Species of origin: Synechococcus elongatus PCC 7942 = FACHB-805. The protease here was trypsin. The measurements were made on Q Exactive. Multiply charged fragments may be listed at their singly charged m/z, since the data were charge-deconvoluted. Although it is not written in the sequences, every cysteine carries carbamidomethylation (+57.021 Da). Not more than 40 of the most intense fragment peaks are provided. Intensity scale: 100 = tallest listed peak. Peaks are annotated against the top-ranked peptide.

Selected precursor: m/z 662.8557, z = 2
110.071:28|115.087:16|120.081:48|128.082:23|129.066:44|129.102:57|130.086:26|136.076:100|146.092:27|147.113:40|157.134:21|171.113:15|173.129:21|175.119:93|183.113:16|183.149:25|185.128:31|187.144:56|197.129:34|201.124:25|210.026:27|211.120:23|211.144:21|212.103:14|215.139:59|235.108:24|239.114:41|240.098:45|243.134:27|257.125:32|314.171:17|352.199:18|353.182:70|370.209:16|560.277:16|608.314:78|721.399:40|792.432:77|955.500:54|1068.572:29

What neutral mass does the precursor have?
1323.697 Da, which is the difference m/z − 1.00728 multiplied by 2.

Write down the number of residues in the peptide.
Residue count: 12.

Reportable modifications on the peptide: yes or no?
No modification to report.

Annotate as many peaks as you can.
{"y1 +R": 175.119, "y6": 608.314, "y7 +I": 721.399, "y8 +A": 792.432, "y9 +Y": 955.500, "y10 +L": 1068.572, "b2 +QQ": 257.125, "b3 +L": 370.209, "b2-H2O": 239.114, "b2-NH3": 240.098, "b3-H2O": 352.199, "b3-NH3": 353.182, "int. GA": 129.066, "int. AI-CO": 157.134, "int. IG": 171.113, "int. AI": 185.128, "int. YA": 235.108, "Imm-Y": 136.076}

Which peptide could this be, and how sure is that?
QQLYAIGAAAYR
Confidence: confident

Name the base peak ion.
The ion Imm-Y gives the peak at m/z 136.076; it corresponds to the immonium ion of tyrosine.